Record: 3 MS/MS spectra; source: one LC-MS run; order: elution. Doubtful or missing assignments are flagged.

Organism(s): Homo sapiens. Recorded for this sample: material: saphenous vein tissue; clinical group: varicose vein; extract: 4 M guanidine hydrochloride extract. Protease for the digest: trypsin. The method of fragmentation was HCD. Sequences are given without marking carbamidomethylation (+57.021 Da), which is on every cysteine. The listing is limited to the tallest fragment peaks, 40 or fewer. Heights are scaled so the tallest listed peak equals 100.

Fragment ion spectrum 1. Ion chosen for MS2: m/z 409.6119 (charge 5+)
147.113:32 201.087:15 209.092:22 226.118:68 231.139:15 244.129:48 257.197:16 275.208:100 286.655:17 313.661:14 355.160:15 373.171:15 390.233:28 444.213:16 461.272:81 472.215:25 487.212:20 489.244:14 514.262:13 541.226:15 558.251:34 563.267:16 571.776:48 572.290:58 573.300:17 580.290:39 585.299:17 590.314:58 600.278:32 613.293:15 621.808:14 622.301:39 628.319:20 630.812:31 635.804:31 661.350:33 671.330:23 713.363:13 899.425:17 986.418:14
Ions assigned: y1+ = 147.113, AE internal = 201.087, y4++ = 231.139, DK internal = 244.129, y2-H2O+ = 257.197, y2+ = 275.208, y5-H2O++ = 286.655, DKE-H2O internal = 355.160, DKE internal = 373.171, y3+ = 390.233, y4+ = 461.272, DRAE internal = 472.215, DKEN internal = 487.212, y10++ = 573.300, y5+ = 590.314, y11-H2O++ = 621.808, y11-NH3++ = 622.301, b11++ = 628.319, y11++ = 630.812, y6+ = 661.350, b6+ = 671.330
Candidate sequences:
* LDKENAIDRAEQAEADKK (confidence 50%)
* LDKENALDRAEQAEADKK (confidence 50%)
The I/L forms fit the peaks equally well.

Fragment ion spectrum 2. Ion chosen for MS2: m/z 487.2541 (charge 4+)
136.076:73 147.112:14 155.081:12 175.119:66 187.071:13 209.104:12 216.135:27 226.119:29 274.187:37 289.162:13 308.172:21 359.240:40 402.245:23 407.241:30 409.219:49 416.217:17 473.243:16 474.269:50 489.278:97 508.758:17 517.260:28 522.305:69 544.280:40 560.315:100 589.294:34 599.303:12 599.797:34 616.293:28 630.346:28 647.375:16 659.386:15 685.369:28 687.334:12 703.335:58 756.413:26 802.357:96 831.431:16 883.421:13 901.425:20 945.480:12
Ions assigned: y1+ = 175.119, b2+ = 216.135, y3+ = 359.240, y7++ = 416.217, y8++ = 473.243, y4+ = 474.269, y9++ = 508.758, b5+ = 517.260, y10++ = 544.280, y5+ = 589.294, y11-H2O++ = 599.303, y11-NH3++ = 599.797, b6+ = 630.346, y6+ = 703.335, y7+ = 831.431, y8+ = 945.480
Candidate sequences:
* SKVSDLTQAANKNN(deam)DALR (confidence 95%)
Theoretical neutral mass: 1944.9865 Da

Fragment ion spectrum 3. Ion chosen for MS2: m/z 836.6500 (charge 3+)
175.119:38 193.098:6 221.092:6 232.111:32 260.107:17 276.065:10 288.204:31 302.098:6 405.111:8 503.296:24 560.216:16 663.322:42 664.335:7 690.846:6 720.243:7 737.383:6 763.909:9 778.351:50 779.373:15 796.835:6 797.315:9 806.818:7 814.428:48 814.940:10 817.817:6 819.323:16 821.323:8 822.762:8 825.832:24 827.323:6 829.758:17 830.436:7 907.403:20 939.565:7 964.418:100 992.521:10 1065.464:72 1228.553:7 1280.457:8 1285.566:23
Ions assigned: y1+ = 175.119, GY-CO internal = 193.098, GY internal = 221.092, a2+ = 232.111, b2+ = 260.107, CD internal = 276.065, y2+ = 288.204, DEG internal = 302.098, CDE internal = 405.111, y4+ = 503.296, b5+ = 560.216, y5+ = 663.322, b6+ = 720.243, y6+ = 778.351, b7+ = 819.323, y7+ = 907.403, y8+ = 964.418, y9+ = 1065.464, b11+ = 1280.457, y11+ = 1285.566
Candidate sequences:
* CVN(deam)GQCVCDEGYTGEDCSQLR (confidence 80%)
* CVNGQ(deam)CVCDEGYTGEDCSQLR (confidence 10%)
The fragments leave the site open.